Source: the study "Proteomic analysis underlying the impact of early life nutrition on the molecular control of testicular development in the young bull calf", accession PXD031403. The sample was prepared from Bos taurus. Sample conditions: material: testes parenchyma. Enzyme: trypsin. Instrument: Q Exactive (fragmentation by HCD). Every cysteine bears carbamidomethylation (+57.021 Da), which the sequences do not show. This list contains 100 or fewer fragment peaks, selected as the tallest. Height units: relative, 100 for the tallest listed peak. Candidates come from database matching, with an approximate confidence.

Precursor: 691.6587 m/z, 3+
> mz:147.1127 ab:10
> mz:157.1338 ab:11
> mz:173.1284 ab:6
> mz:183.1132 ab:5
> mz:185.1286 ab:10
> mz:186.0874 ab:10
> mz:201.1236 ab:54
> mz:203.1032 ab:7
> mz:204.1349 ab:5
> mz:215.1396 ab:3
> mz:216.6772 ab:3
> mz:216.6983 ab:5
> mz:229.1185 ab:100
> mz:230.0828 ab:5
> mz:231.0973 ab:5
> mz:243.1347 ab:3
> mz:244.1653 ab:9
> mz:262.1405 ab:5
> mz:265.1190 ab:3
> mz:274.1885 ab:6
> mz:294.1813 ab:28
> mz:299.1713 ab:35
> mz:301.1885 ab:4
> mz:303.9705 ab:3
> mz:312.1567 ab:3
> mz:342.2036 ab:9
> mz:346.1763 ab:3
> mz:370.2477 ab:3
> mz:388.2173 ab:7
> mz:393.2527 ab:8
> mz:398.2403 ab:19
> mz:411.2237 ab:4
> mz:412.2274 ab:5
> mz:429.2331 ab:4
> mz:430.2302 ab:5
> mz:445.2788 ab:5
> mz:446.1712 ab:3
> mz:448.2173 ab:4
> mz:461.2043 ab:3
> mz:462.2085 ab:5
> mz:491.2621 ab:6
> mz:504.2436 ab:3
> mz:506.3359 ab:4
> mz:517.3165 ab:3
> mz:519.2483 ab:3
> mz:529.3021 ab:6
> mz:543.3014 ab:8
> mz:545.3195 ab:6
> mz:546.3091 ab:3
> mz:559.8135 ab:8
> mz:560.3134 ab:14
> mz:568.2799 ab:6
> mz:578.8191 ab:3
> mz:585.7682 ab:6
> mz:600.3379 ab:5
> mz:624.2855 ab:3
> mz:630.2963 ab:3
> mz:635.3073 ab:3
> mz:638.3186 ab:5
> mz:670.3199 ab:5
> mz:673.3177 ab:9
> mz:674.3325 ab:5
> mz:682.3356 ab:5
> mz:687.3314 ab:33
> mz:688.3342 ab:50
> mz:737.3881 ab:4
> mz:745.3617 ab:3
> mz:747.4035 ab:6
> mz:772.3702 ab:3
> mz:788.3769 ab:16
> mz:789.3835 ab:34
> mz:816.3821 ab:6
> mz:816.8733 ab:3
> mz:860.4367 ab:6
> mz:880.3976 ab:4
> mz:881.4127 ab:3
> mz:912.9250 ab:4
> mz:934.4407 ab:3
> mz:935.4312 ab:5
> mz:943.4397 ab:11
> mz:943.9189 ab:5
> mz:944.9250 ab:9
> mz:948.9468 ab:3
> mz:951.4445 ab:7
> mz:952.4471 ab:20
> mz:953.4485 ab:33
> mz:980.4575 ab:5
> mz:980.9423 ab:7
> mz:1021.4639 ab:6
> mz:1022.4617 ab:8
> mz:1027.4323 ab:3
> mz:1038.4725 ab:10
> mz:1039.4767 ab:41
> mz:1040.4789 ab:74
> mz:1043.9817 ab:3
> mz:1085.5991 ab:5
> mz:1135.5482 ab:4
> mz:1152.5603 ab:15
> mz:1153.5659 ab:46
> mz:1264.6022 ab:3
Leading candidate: LAEQAERYDEMVESM[Oxidation]KK
Confidence in the match: 90%
Calculated monoisotopic mass: 2071.9554 Da | Matched intensity: 7% | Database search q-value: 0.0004 | From protein: 14-3-3 protein epsilon (YWHAE, P62261) | Residues: 13-29 | Protein's organism: Bos taurus | Precursor neutral mass: 2071.954 Da | Residues the ladder does not order: L1-A2, A5-M11, E13-K16
Ion assignments:
- y1, 147.1127
- a2, 157.1338
- b2, 185.1286
- y4-64, 445.2788
- y4-18, 491.2621
- y5, 638.3186
- y6, 737.3881
- y13^2, 816.3821
- y14^2, 880.3976
- y15-64^2, 912.9250
- y15^2, 944.9250
Likely co-fragmented peptide: VEISYTPSDGSPK, 2+, precursor 690.34. Ions: b2 229.1185, y2 244.1653, b3 342.2036, y4 388.2173, b4 429.2331, y7 687.3314, y8 788.3769, y9 951.4445, y10 1038.4725